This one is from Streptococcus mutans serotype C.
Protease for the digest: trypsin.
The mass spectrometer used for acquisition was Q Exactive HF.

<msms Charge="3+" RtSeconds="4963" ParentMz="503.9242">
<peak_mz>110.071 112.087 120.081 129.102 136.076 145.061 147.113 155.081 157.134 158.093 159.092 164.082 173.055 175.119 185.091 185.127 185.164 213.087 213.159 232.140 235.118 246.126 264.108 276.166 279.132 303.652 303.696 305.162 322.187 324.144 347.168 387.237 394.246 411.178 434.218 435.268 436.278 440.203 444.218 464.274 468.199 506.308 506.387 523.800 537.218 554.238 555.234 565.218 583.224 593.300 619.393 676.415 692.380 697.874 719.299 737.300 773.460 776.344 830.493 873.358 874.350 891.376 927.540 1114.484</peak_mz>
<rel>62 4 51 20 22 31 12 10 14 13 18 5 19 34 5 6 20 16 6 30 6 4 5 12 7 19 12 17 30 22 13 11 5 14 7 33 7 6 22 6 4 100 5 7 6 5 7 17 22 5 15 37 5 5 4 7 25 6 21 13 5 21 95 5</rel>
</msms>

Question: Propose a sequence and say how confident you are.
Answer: {"N(deam)GSWHPGPGIALFR": "very strong"}

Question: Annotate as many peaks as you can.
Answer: Imm-H at 110.071, Imm-R-17 at 112.087, Imm-F at 120.081, a2 at 145.061, int(PG) at 155.081, int(IA-28) at 157.134, y1-17 at 158.093, Imm-W at 159.092, b2 at 173.055, y1 at 175.119, int(IA) at 185.127, int(HP) at 235.118, y2-17 at 305.162, y2 at 322.187, int(WH) at 324.144, y7(2+) at 387.237, int(SWH) at 411.178, y3 at 435.268, y9(2+) at 464.274, int(GSWH) at 468.199, y4 at 506.308, a5 at 555.234, b5-18 at 565.218, b5 at 583.224, y5 at 619.393, y6 at 676.415, y13(2+) at 697.874, b7 at 737.300, y7 at 773.460, y8 at 830.493, b9-18 at 873.358, b9-17 at 874.350, b9 at 891.376, y9 at 927.540

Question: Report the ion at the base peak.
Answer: It is y4 at m/z 506.308: the last 4 residues (ALFR), charge 1+.

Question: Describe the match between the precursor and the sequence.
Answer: Since the calculated m/z is 503.9248, the error works out to -1.1 ppm.

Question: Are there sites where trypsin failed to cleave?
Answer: Count: 0.